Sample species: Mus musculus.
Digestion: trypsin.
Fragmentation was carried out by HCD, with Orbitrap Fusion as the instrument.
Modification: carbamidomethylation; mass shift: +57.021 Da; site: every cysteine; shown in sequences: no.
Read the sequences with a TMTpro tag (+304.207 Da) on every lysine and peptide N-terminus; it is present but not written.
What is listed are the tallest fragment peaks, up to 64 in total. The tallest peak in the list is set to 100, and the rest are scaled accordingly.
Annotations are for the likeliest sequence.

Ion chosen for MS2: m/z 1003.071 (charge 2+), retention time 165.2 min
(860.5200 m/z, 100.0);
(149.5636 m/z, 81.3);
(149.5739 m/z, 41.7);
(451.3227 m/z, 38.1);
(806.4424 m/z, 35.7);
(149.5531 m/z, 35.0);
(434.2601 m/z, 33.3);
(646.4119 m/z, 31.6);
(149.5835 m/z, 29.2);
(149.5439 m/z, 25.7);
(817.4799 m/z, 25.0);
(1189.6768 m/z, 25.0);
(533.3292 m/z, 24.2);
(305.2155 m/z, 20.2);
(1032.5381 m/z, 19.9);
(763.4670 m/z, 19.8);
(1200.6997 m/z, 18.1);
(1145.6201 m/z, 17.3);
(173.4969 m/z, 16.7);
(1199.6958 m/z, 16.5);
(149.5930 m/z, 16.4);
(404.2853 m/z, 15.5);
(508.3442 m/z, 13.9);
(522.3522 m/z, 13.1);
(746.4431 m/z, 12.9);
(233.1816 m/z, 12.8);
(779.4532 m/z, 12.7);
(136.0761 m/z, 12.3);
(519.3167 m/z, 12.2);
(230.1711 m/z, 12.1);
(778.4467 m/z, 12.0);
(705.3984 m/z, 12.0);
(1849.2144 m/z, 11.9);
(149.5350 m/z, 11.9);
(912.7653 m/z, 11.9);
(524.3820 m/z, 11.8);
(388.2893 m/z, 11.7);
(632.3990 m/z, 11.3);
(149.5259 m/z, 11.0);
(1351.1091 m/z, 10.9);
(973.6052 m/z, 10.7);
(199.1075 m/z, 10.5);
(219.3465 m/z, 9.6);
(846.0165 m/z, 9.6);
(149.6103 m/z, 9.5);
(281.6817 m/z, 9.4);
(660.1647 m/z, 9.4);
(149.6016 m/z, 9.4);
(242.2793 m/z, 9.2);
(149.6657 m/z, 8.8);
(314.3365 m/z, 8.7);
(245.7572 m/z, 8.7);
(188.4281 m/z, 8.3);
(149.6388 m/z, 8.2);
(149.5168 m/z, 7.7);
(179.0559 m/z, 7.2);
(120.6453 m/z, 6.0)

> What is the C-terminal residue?
K = lysine.

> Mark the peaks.
y_1 +K (451.3227) | y_5 (763.4670) | y_6 +P (860.5200) | y_7 +L (973.6052) | y_9 +PE (1199.6958) | b_1 +E (434.2601) | b_2 +V (533.3292) | b_3 +L (646.4119) | b_4 +C (806.4424) | b_6 +PE (1032.5381) | b_7 +L (1145.6201) | y_5-NH3 (746.4431) | a_4 (778.4467) | cleaved tag (305.2155) | y_9 isotope (1200.6997)

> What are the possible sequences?
1. EVLCPELPPGSAK (99%)

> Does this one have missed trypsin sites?
The peptide contains none.

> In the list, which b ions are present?
b1, b2, b3, b4, b6 and b7.